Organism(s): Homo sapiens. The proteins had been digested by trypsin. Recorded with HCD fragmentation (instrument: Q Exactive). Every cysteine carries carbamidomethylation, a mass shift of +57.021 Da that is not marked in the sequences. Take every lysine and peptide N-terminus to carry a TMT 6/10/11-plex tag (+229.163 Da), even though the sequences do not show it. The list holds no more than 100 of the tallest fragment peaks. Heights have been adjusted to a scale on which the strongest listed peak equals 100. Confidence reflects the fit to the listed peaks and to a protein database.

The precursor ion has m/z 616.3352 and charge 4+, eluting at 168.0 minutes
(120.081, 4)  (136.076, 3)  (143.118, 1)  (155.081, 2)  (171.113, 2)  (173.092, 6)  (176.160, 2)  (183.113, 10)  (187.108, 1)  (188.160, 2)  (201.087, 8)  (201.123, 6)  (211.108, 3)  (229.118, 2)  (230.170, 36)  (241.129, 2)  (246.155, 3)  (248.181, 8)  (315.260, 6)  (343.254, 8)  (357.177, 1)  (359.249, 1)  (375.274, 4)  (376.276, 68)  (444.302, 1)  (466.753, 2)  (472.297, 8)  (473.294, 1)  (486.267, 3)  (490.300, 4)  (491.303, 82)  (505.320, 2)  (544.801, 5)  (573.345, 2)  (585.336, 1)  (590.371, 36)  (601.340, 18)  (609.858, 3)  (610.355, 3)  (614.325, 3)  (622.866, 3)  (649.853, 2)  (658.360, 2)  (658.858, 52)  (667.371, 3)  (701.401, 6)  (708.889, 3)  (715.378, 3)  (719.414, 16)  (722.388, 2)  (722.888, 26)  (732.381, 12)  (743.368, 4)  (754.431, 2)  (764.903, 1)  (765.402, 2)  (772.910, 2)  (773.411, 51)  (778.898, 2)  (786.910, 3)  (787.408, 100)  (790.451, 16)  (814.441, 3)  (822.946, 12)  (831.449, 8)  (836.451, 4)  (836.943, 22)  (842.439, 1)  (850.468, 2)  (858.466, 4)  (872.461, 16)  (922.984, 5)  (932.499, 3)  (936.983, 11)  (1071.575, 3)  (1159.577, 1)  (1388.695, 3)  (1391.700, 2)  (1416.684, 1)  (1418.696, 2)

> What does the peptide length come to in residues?
Length: 17 residues.

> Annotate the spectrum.
143.118 is internal-VA-CO; 171.113 is internal-VA; 173.092 is internal-AE-CO; 183.113 is internal-VT-H2O; 201.087 is internal-AE; 201.123 is internal-VT; 229.118 is internal-LD; 230.170 is whole tag; 246.155 is y2^2; 315.260 is a1; 343.254 is b1; 357.177 is internal-LDQ; 359.249 is y1-NH3; 376.276 is y1; 444.302 is a2; 472.297 is b2; 473.294 is y2-H2O; 486.267 is internal-TRLD; 491.303 is y2; 544.801 is b7^2; 573.345 is a3; 590.371 is y3; 601.340 is b3; 649.853 is b9-H2O^2; 658.858 is b9^2; 701.401 is y4-H2O; 719.414 is y4; 722.888 is b10^2; 732.381 is b4; 778.898 is b11-NH3^2; 787.408 is b11^2; 790.451 is y5; 831.449 is b5; 836.943 is b12^2; 872.461 is b13^2; 922.984 is y14-NH3^2; 932.499 is b6; 936.983 is b14^2; 1071.575 is b7-NH3

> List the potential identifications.
LEEMVTRLDQEVAEVDK - 99%